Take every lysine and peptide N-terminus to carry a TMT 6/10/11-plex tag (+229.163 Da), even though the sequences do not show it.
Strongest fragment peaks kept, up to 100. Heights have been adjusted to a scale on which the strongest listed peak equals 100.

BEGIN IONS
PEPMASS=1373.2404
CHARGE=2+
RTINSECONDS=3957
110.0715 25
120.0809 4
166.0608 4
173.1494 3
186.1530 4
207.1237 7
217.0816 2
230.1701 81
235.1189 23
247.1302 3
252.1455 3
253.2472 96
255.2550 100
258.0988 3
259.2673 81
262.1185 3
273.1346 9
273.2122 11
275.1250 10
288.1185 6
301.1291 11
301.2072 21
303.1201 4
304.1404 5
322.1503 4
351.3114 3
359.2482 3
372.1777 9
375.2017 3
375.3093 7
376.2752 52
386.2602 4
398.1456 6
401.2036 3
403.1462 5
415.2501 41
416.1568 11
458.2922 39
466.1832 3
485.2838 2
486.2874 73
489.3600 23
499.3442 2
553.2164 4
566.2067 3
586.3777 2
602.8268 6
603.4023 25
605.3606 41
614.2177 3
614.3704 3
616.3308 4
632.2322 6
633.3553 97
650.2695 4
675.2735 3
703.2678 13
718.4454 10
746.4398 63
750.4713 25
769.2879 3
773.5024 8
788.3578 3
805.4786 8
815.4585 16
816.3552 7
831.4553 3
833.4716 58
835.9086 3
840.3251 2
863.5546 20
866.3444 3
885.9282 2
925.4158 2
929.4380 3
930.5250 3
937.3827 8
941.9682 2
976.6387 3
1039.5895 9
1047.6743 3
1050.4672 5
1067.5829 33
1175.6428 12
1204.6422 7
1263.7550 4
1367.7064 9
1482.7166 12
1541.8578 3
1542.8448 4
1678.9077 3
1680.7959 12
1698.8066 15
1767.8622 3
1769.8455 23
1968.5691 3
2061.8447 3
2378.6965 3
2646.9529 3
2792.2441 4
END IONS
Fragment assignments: 376.2752 = y_1; 489.3600 = y_2; 603.4023 = y_3; 750.4713 = y_4; 863.5546 = y_5; 976.6387 = y_6; 1047.6743 = y_7; 1263.7550 = y_9; 1678.9077 = y_12; 301.2072 = b_1; 415.2501 = b_2; 486.2874 = b_3; 633.3553 = b_4; 746.4398 = b_5; 833.4716 = b_6; 930.5250 = b_7; 1067.5829 = b_8; 1204.6422 = b_9; 1367.7064 = b_10; 1698.8066 = b_13; 1769.8455 = b_14; 941.9682 = b_15^2+; 359.2482 = y_1-NH3; 586.3777 = y_3-NH3; 616.3308 = b_4-NH3; 815.4585 = b_6-H2O; 1680.7959 = b_13-H2O; 273.2122 = a_1; 458.2922 = a_3; 605.3606 = a_4; 718.4454 = a_5; 805.4786 = a_6; 1039.5895 = a_8; 207.1237 = internal PH-CO; 217.0816 = internal SE; 235.1189 = internal PH; 247.1302 = internal HH-CO; 262.1185 = internal FN; 273.1346 = internal HY-CO; 275.1250 = internal HH; 288.1185 = internal SEA; 301.1291 = internal HY; 304.1404 = internal SPH-H2O; 322.1503 = internal SPH; 372.1777 = internal PHH; 375.2017 = internal LFN; 401.2036 = internal SEAI; 403.1462 = internal DSEA; 416.1568 = internal HYD; 553.2164 = internal HHYD; 650.2695 = internal PHHYD; 110.0715 = imm H; 120.0809 = imm F; 230.1701 = tag ion
Ranking:
1. ANAFLSPHHYDSEAILFNIK [confident]
PTMs: only the fixed ones
Calculated mass: 2744.4692 Da
Precursor error: -1.1 ppm
Explained intensity: 68%
Bonds covered: 18 of 19
Order not shown by the fragments: S12-E13

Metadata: The biological source of the sample is Lathyrus oleraceus subsp. oleraceus. Conditions of this sample: material: seed protein isolate. Proteolytic enzyme: trypsin. For these measurements the instrument was Q Exactive.